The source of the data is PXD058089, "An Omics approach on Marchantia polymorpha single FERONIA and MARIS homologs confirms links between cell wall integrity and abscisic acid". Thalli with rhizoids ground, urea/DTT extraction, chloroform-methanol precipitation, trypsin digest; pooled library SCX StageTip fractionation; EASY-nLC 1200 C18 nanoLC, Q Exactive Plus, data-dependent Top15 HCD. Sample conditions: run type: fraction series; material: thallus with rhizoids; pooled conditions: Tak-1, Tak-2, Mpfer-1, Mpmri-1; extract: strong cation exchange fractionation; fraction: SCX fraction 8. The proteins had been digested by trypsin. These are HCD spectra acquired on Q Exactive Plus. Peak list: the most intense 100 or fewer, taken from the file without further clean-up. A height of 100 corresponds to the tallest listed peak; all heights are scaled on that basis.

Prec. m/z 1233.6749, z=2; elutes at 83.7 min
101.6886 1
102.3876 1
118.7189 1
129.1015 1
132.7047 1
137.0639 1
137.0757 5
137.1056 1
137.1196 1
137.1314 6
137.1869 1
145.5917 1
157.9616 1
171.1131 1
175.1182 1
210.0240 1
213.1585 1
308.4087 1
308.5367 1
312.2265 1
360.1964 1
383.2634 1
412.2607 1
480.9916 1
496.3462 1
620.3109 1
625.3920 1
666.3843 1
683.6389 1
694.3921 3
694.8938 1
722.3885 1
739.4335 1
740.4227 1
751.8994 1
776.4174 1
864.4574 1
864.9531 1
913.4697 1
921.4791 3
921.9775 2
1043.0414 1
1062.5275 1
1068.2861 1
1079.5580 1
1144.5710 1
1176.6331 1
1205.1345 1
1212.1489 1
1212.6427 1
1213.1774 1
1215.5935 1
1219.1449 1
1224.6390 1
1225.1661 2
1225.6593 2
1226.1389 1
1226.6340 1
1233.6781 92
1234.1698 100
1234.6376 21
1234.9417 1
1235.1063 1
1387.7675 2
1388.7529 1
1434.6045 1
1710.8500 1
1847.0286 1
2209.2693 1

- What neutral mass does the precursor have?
  2465.335 Da; that is (m/z − 1.00728) times 2.

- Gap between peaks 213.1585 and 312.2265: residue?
  Between the peaks lies a gap of 99.0680, matching valine (V), for which the residue mass is 99.0684.

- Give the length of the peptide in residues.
  22 amino acid residues.

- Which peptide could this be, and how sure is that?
  VIVAIENPQDIIVQSARPYGQR
Probability: 0.99

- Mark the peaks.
  694.3921 = y12 2+; 921.4791 = y16 2+; 1225.1661 = precursor-NH3 2+; 921.9775 = y16 2+ 13C; 1225.6593 = precursor-NH3 2+ 13C; 1387.7675 = y12; 175.1182 = y1; 694.8938 = y12 2+ 13C; 864.4574 = y15 2+; 620.3109 = y5; 864.9531 = y15 2+ 13C; 383.2634 = b4; 1079.5580 = b10; 739.4335 = b7; 213.1585 = b2; 496.3462 = b5; 1062.5275 = y9; 312.2265 = b3; 625.3920 = b6; 1144.5710 = y10-NH3; 1847.0286 = b17; 776.4174 = y6; 751.8994 = y13 2+; 360.1964 = y3

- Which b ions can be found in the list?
  b2, b3, b4, b5, b6, b7, b10 and b17.

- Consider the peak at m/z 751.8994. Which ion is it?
  At m/z 751.8994: y13 2+, corresponding to the last 13 residues (DIIVQSARPYGQR), charge 2+.

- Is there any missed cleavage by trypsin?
  No.